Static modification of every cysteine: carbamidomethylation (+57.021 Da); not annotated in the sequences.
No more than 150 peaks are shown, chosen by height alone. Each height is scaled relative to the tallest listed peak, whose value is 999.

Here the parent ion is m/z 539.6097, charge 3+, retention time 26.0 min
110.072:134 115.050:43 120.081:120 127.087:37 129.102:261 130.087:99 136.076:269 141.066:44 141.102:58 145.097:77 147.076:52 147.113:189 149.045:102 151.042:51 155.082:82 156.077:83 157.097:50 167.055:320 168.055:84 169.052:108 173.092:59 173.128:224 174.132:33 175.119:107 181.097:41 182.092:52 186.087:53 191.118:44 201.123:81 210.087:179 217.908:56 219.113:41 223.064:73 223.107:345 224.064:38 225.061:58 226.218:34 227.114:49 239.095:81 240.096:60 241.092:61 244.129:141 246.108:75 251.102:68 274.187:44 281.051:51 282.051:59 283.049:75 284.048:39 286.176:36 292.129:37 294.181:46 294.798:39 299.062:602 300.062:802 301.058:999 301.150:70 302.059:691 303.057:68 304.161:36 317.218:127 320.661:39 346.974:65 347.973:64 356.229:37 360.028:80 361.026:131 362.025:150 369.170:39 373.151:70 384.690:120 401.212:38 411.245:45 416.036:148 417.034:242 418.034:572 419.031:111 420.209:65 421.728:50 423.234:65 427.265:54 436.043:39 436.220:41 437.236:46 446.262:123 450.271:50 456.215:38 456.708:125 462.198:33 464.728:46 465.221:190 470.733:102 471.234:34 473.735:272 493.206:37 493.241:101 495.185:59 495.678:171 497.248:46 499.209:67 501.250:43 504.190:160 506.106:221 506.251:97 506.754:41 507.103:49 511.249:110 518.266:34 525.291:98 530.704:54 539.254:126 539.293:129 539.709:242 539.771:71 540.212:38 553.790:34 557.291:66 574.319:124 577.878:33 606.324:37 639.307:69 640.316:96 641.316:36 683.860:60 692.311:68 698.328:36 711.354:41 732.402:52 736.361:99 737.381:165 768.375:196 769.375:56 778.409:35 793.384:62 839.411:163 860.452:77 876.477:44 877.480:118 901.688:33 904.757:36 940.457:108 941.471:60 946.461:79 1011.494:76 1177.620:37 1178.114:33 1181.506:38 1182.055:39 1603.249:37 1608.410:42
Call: SYK[GG]LATAGADNHVR (prob. 99%)
Modified residues: a diglycine remnant of ubiquitin on K3 | Elemental formula: C68H109N23O23 | Calculated mass: 1615.8067 Da | Intensity explained: 17% | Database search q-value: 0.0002 | From protein: Chromatin assembly complex 1 subunit B/CAC2 (Contains WD40 repeats) (A0A0F7SIH8) | Residues: 56-69 | Taxon: Phaffia rhodozyma | Neutral mass: 1615.807 Da | Order not shown by the fragments: S1-Y2
Matched peaks: 223.11 = a2; 136.08 = imm(Y); 768.38 = y7; 839.41 = y8; 110.07 = imm(H); 384.69 = y7++; 940.46 = y9; 175.12 = y1; 470.73 = y9++; 493.24 = b3; 525.29 = y4; 506.25 = y10++; 640.32 = y5; 1011.49 = y10; 251.10 = b2; 420.21 = y8++; 683.86 = y12++; 769.38 = y7 iso1; 497.25 = y10-H2O++; 411.25 = y3; 274.19 = y2; 711.35 = y6; 506.75 = y10++ iso1; 320.66 = y5++; 606.32 = b4; 641.32 = y5 iso1; 778.41 = b6; 471.23 = y9++ iso1; 553.79 = y11-H2O++

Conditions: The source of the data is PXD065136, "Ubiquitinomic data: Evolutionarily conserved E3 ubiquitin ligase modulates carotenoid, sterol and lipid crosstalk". Source organism: Phaffia rhodozyma. Sample details: strain: CBS 6938; material: cells; time: 12 h culture; extract: K-ε-GG ubiquitin remnant peptide enrichment. Enzyme: trypsin. Instrument used: Q Exactive HF-X. Fragmentation used: HCD.